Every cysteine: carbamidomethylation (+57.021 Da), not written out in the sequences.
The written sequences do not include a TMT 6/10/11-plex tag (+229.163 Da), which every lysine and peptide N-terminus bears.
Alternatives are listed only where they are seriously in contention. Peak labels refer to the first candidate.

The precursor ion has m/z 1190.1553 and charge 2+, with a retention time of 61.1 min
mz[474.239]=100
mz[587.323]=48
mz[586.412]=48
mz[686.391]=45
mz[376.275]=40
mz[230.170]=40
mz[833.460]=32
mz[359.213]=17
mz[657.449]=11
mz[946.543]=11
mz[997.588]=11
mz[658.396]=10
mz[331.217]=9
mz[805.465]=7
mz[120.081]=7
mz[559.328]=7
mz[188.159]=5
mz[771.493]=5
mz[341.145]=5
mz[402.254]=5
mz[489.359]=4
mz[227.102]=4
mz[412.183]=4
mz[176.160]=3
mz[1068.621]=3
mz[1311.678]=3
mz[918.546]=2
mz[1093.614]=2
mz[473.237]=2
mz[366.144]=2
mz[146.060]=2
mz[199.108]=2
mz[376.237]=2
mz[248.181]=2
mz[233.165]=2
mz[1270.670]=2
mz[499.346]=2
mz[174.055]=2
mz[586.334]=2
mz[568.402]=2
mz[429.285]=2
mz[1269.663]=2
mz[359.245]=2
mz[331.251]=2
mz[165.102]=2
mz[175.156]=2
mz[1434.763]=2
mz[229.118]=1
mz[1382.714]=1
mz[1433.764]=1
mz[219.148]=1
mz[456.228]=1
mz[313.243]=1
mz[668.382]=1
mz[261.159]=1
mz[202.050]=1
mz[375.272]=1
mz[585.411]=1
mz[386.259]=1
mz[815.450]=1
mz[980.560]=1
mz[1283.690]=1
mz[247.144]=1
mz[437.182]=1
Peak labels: 120.08 imm. F; 199.11 PE-CO internal; 219.15 VF-CO internal; 227.10 PE internal; 229.12 DL internal; 230.17 cleaved tag; 233.17 FI-CO internal; 247.14 VF internal; 261.16 FI internal; 331.22 a1; 341.15 PEN internal; 359.21 b1; 359.25 y1-NH3; 366.14 FW[+31.9898] internal; 376.28 y1; 412.18 APEN internal; 437.18 FW[+31.9898]A internal; 456.23 b2-H2O; 474.24 b2; 489.36 y2; 559.33 a3; 568.40 y3-H2O; 586.41 y3; 587.32 b3; 657.45 y4; 658.40 a4; 668.38 b4-H2O; 686.39 b4; 771.49 y5; 805.47 a5; 815.45 b5-H2O; 833.46 b5; 918.55 a6; 946.54 b6; 980.56 y7-NH3; 997.59 y7; 1068.62 y8; 1093.61 b7; 1269.66 y9-NH3; 1270.67 y9-NH3 iso1; 1283.69 a8; 1311.68 b8; 1382.71 b9; 1433.76 y10; 1434.76 y10 iso1
Best candidate: EDLVFIFW[+31.9898]APENAPLK
Reliability: 90%
Chemical formula: C108[13C]8H173N21[15N]2O30 | Mass error: +1.4 ppm | Intensity explained: 93% | Cleavages seen: 14 of 15 | Taxon: Mus musculus | Precursor neutral mass: 2378.296 Da

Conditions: Sample organism: Mus musculus. Conditions of this sample: strain: C57BL/6 background; material: tibialis anterior muscle; health: mixed: healthy and Duchenne muscular dystrophy models; time: 16 weeks of age; multiplexed genotypes: wild type, mdx, mdx52 (3 mice each); fraction: IEF fraction 21. Cleaved with trypsin. Mass spectrometer: Q Exactive. Fragmentation method: HCD.